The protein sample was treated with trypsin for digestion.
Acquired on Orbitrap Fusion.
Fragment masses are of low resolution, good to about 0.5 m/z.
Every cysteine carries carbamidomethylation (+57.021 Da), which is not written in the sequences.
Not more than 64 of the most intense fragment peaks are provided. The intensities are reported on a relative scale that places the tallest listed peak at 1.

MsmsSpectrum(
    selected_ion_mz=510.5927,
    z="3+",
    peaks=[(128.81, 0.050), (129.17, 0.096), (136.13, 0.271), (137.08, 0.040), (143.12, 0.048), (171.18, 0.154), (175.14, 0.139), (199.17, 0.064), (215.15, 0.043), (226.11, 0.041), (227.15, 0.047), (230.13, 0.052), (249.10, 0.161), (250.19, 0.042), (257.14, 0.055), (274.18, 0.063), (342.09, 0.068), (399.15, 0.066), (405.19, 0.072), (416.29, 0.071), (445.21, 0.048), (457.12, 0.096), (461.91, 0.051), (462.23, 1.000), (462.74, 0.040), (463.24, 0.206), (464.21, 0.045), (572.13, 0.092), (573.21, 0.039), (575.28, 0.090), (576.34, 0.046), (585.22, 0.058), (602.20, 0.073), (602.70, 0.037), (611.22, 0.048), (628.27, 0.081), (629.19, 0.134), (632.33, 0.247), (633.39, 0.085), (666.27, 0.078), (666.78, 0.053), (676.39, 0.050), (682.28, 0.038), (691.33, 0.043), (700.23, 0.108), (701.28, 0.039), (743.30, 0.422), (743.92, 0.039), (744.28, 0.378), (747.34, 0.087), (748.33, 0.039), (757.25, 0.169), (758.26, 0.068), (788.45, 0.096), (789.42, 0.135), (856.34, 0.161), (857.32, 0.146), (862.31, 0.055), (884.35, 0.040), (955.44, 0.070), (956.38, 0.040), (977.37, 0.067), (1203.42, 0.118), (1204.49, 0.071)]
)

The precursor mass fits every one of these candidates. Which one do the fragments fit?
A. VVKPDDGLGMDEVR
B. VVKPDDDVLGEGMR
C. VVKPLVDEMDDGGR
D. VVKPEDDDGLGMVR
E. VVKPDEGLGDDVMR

VVKPEDDDGLGMVR (D). Matches (b and y ions) = 7 for A, 5 for B, 5 for C, 15 for D and 7 for E.

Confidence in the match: near certain, 99%
Annotated peaks: 171.18 a2, 175.14 y1, 199.17 b2, 257.14 y2-NH3, 274.18 y2, 405.19 y3, 445.21 y4-NH3, 462.23 y4, 575.28 y5, 602.20 y11++, 629.19 b12++, 632.33 y6, 633.39 y6 M+1, 666.27 y12++, 747.34 y7, 748.33 y7 M+1, 862.31 y8, 955.44 b9, 956.38 b9 M+1, 977.37 y9, 1203.42 y11, 1204.49 y11 M+1